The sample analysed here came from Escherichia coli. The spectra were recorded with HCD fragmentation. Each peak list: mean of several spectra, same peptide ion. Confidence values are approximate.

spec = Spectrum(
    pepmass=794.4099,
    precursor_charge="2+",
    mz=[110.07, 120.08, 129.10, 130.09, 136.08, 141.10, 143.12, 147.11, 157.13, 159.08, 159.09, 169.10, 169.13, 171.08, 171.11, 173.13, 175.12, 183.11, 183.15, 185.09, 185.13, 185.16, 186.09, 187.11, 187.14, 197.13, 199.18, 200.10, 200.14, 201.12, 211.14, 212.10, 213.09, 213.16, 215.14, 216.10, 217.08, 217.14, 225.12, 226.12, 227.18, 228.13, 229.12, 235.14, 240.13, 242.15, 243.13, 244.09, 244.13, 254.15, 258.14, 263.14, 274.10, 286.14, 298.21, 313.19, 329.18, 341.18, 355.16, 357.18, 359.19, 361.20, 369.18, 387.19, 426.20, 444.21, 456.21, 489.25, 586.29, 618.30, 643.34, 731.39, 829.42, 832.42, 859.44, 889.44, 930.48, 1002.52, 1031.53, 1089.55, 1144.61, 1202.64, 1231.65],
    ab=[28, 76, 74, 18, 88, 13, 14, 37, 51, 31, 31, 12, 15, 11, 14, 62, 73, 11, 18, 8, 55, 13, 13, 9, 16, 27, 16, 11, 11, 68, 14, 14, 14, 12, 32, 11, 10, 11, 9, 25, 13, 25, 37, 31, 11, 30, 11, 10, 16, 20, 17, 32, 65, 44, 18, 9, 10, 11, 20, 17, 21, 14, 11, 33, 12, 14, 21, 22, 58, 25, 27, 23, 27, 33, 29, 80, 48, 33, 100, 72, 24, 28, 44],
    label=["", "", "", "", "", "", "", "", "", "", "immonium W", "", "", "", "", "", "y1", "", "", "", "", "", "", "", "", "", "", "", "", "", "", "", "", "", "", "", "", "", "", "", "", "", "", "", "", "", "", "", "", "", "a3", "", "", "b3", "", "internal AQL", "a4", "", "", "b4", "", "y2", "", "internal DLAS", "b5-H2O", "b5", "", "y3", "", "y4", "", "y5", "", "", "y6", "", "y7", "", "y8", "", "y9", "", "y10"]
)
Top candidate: GDLASITAQLEQWR
Assignment confidence: almost certain, 99%
PTMs: none; Elemental formula: C69H110N20O23; Calculated mass: 1586.8053 Da; Share of listed intensity explained: 25%; Bonds covered: 11 of 13; Protein: Nuclease SbcCD subunit D (sbcD, P0AG76); Order not fixed by the main ion series: G1-L3